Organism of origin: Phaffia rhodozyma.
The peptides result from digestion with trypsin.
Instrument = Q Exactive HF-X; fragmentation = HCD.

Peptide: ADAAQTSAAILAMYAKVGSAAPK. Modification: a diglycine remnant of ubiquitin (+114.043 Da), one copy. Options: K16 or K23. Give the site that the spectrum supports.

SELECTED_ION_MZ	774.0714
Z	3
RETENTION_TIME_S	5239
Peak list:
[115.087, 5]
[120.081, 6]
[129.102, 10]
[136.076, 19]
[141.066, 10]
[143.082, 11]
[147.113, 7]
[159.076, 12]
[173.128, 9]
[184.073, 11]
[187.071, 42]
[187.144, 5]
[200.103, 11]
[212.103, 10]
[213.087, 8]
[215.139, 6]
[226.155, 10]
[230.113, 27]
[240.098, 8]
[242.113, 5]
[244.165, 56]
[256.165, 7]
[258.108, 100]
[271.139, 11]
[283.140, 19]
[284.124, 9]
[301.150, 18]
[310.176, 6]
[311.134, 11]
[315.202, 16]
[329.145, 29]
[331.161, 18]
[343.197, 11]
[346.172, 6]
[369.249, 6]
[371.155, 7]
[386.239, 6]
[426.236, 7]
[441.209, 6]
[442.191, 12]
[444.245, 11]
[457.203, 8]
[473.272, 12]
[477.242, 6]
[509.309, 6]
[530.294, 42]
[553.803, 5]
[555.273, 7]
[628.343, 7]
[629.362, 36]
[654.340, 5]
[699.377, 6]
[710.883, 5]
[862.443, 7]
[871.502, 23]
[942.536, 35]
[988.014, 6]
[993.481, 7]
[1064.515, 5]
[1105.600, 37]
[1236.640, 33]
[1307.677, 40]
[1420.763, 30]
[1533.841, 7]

The modification resides on K16; written in full, ADAAQTSAAILAMYAK[GG]VGSAAPK. There is a fit between y2 at 244.165, y6 at 530.294 and y7 at 629.362 and K16, and none between y2 at 244.165, y6 at 530.294 and y7 at 629.362 and K23.

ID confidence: high
Peak annotations: 147.113 [y1]; 244.165 [y2]; 315.202 [y3]; 386.239 [y4]; 473.272 [y5]; 530.294 [y6]; 629.362 [y7]; 871.502 [y8]; 942.536 [y9]; 1105.600 [y10]; 1236.640 [y11]; 1307.677 [y12]; 654.340 [y12++]; 1420.763 [y13]; 710.883 [y13++]; 1533.841 [y14]; 187.071 [b2]; 258.108 [b3]; 329.145 [b4]; 457.203 [b5]; 129.102 [y1-H2O]; 226.155 [y2-H2O]; 988.014 [y19-NH3++]; 240.098 [b3-H2O]; 311.134 [b4-H2O]; 159.076 [a2]; 230.113 [a3]; 301.150 [a4]; 115.087 [internal AA-CO]; 143.082 [internal AA]; 200.103 [internal AQ]; 256.165 [internal AAI]; 271.139 [internal AAQ]; 331.161 [internal TSAA]; 343.197 [internal SAAI]; 369.249 [internal AAIL]; 477.242 [internal YAK[GG]]; 136.076 [immonium Y]